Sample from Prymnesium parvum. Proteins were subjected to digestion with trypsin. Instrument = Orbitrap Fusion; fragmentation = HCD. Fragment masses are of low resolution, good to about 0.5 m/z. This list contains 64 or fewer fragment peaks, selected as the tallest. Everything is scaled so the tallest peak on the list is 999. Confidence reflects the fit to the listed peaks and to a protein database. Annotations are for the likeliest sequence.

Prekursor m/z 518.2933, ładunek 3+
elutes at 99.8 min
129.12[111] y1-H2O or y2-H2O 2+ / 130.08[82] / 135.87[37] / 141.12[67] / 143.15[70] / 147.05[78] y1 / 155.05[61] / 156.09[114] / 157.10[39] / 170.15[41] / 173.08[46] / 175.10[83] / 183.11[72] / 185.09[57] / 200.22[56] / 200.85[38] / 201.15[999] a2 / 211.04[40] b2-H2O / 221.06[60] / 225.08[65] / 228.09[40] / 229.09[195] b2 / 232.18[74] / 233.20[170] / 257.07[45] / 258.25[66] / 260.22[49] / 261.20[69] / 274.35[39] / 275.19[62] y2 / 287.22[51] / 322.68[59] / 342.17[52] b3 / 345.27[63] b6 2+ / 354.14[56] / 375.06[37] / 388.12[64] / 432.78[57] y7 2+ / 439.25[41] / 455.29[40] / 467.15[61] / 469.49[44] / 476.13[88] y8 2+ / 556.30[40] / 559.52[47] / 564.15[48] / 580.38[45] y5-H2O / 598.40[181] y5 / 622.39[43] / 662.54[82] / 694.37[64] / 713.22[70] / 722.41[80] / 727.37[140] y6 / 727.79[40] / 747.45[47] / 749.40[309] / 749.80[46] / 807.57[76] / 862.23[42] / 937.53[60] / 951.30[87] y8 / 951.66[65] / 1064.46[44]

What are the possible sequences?
DILFLSHEPLLQK (confidence 0.99)

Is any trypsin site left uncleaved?
No.

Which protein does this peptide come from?
Pescadillo homolog (AB1Y20_022693, A0AB34JKC3), residues 89 to 101.

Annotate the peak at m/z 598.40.
m/z: 598.40 | Ion: y5 | Description: the last 5 residues (PLLQK), charge 1+

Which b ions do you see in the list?
b2, b3 and b6.